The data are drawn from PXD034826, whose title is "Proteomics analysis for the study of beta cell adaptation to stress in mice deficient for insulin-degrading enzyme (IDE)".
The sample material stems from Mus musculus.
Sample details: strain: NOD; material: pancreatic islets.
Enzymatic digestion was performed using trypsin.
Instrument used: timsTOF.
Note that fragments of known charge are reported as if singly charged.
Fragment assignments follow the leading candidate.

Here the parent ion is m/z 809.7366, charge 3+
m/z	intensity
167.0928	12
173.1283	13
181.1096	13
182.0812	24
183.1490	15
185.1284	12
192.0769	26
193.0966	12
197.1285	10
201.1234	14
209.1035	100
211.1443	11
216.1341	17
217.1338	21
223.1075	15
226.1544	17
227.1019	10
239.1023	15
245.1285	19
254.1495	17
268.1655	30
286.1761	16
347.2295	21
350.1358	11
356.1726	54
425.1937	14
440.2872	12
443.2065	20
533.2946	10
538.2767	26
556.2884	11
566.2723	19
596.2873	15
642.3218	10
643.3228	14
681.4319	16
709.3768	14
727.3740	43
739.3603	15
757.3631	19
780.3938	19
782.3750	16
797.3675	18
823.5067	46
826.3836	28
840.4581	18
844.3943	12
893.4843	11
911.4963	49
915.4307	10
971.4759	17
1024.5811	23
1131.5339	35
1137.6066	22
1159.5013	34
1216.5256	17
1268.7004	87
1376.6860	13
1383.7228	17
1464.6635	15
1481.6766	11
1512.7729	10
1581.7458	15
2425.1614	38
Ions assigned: 347.2295 is y3 +SKL; 533.2946 is y5 +AD; 727.3740 is y6 +H(cam); 840.4581 is y7 +I; 911.4963 is y8 +A; 1024.5811 is y9 +I; 1268.7004 is y11 +PF; 1383.7228 is y12 +D; 1512.7729 is y13 +E; 209.1035 is b2 +AH; 356.1726 is b3 +F; 443.2065 is b4 +S; 556.2884 is b5 +I; 643.3228 is b6 +S; 757.3631 is b7 +N; 844.3943 is b8 +S; 915.4307 is b9 +A; 1159.5013 is b11 +ED; 893.4843 is y8-18; 425.1937 is b4-18; 538.2767 is b5-18; 739.3603 is b7-18; 826.3836 is b8-18; 181.1096 is a2; 173.1283 is SI-28 internal; 185.1284 is IA internal; 201.1234 is SI internal; 216.1341 is SK internal; 217.1338 is PF-28 internal; 245.1285 is PF internal
First choice: AHFSISNSAEDPFIAIH(cam)ADSKL - 0.90
Mods: carbamidomethylation on H17; Formula: C108H163N29O35; Calculated mass: 2426.1866 Da; Precursor mass error: +0.5 ppm; Explained intensity: 55%